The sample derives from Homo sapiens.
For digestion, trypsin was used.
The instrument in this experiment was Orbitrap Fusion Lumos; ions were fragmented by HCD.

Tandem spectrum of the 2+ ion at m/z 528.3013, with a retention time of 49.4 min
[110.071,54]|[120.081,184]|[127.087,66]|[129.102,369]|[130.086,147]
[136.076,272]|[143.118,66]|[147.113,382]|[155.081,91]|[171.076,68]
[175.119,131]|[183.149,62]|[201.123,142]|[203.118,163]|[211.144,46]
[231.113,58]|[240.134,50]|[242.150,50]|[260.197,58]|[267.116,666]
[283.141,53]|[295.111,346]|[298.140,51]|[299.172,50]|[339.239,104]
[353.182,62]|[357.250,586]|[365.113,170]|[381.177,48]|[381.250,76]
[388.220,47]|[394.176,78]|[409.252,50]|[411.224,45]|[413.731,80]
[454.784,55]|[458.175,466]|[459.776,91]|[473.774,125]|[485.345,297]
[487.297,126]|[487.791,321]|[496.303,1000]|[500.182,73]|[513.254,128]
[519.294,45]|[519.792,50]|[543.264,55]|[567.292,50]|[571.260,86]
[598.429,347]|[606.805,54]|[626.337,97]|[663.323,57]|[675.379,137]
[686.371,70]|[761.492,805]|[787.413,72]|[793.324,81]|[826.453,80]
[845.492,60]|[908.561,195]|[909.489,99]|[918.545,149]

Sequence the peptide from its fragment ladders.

The precursor is at m/z 528.3013, its charge is 2+, and its neutral mass is 1054.588 Da.

The y ladder begins at 19.018 (water plus a proton) and is read from the C-terminus:
y1 147.113: +128.095 = K
y2 260.197: +113.084 = L/I
y3 357.250: +97.053 = P
y4 485.345: +128.095 = K
y5 598.429: +113.084 = L/I
y6 761.492: +163.063 = Y
y7 908.561: +147.069 = F
What is left from the last y ion to MH+: 147.03 = M(+15.99)

b series from the N-terminal end, starting value H+ (1.007):
b2 295.111: +294.104 = a gap (could be F + M(+15.99), or M + Y, in either order)
b3 458.175: +163.064 = Y
b4 571.260: +113.085 = L/I
b? 909.489: +338.229 = an unassigned stretch
Step from the final b ion to the whole peptide (MH+ - H2O): 128.10 = K

The match is M(ox)FYIKPIK (calculated mass 1054.589 Da). Telling L from I takes more than these masses.

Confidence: 0.99
Annotated peaks: [(120.081, "immonium F"), (129.102, "y1-H2O"), (130.086, "y1-NH3"), (136.076, "immonium Y"), (147.113, "y1"), (183.149, "int PI-CO"), (211.144, "int PI"), (231.113, "b2-CH4SO"), (260.197, "y2"), (267.116, "a2"), (295.111, "b2"), (339.239, "y3-H2O"), (357.250, "y3"), (381.250, "y6²⁺"), (394.176, "b3-CH4SO"), (454.784, "y7²⁺"), (458.175, "b3"), (485.345, "y4"), (496.303, "p-CH4SO²⁺"), (519.294, "p-H2O²⁺"), (519.792, "p-NH3²⁺"), (543.264, "a4"), (571.260, "b4"), (598.429, "y5"), (761.492, "y6"), (845.492, "b7-CH4SO"), (908.561, "y7"), (909.489, "b7")]